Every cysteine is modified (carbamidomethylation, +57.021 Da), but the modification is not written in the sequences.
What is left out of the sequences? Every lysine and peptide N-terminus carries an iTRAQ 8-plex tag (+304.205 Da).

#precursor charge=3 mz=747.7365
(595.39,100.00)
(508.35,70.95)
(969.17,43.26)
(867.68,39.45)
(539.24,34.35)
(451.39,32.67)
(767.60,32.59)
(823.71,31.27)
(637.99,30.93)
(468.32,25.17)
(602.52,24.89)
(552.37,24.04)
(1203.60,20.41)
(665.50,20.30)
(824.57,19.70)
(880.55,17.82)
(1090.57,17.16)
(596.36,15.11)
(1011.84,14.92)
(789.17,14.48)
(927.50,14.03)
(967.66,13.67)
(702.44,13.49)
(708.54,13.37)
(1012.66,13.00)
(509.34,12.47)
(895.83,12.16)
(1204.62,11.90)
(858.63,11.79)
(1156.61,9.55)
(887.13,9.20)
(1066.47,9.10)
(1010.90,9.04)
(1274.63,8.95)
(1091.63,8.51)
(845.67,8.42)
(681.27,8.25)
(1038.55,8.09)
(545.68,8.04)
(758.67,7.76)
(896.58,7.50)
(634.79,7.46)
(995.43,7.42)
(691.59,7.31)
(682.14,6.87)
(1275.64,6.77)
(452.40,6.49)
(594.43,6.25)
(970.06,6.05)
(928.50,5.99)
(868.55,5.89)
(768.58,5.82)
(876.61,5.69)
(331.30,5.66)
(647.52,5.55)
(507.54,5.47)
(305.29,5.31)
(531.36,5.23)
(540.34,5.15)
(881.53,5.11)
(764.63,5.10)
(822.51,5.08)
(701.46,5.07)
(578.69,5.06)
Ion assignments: 451.39 -> y1, 452.40 -> y1 isotope, 468.32 -> b1, 508.35 -> y2, 509.34 -> y2 isotope, 539.24 -> b2, 540.34 -> b2 isotope, 595.39 -> y3, 596.36 -> y3 isotope, 602.52 -> b8 2+, 637.99 -> b9 2+, 681.27 -> b10 2+, 708.54 -> y4, 767.60 -> b12 2+, 823.71 -> y5 or b13 2+, 858.63 -> b14-H2O 2+, 867.68 -> b14 2+, 880.55 -> y6, 881.53 -> y6 isotope, 887.13 -> b15-H2O 2+, 895.83 -> b15 2+, 927.50 -> b6, 928.50 -> b6 isotope, 967.66 -> y7, 1038.55 -> y8, 1090.57 -> b7, 1091.63 -> b7 isotope, 1203.60 -> b8, 1204.62 -> b8 isotope, 1274.63 -> b9, 1275.64 -> b9 isotope
Proposed peptide: YAPSGFYIASGDISGK [99%]
Elemental formula: C89[13C]14H157N23[15N]2O30
Precursor mass error: -2.8 ppm
Bond coverage: 11 of 15
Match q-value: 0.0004
From protein: WD repeat-containing protein 1 (Wdr1, Q5RKI0)
Observed mass: 2240.188 Da

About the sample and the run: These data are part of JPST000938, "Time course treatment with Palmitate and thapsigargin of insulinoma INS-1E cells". Organism of origin: Rattus rattus. Experimental condition: material: INS-1E insulinoma cells; strain: INS-1E. Peptides were produced with trypsin as the protease. Peptides were fragmented with CID and the spectra were recorded on LTQ Orbitrap Velos. Fragment masses are of low resolution, good to about 0.5 m/z.